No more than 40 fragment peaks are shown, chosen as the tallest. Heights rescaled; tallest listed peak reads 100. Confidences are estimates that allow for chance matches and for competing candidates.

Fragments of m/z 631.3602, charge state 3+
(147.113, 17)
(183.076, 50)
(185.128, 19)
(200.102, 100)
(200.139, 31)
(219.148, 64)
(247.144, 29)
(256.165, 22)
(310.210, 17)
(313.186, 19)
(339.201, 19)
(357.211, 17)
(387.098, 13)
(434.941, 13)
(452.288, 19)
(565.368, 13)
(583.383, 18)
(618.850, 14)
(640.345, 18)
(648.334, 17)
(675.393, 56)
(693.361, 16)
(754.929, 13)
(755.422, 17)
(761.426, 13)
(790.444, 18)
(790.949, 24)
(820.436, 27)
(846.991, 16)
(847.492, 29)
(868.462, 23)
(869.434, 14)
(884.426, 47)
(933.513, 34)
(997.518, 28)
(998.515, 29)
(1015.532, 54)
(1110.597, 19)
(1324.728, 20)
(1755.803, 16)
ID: AQLAAITLIIGTFERM(ox)K
ID confidence: 0.99
Mass error: -0.7 ppm | Share of listed intensity explained: 51% | Backbone bonds with an ion: 8 of 16 | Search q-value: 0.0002 | From protein: Vacuolar protein sorting-associated protein 35 (Vps35, Q9EQH3) | Protein positions: 623-639 | Measured neutral mass: 1891.059 Da
What each peak is: y1 = 147.11, b2-NH3 = 183.08, b2 = 200.10, LAA internal = 256.17, b3 = 313.19, AAIT internal = 357.21, y13(2+) = 754.93, y14(2+) = 790.44, y14(2+) isotope = 790.95, y7-CH4SO = 820.44, y15(2+) = 846.99, y15(2+) isotope = 847.49, y7 = 884.43, y8-CH4SO = 933.51, y8 = 997.52, y8 isotope = 998.52, y9 = 1110.60, y11 = 1324.73

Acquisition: The sample under study is from Mus musculus. The sample: material: retina; genotype: Pde6b rd10 homozygous; health: retinitis pigmentosa model; time: postnatal day 38; setting: dark rearing to postnatal day 28, then cyclic light rearing for 9 days; sex: male. Protease for the digest: trypsin. Fragmentation: HCD; instrument: Q Exactive.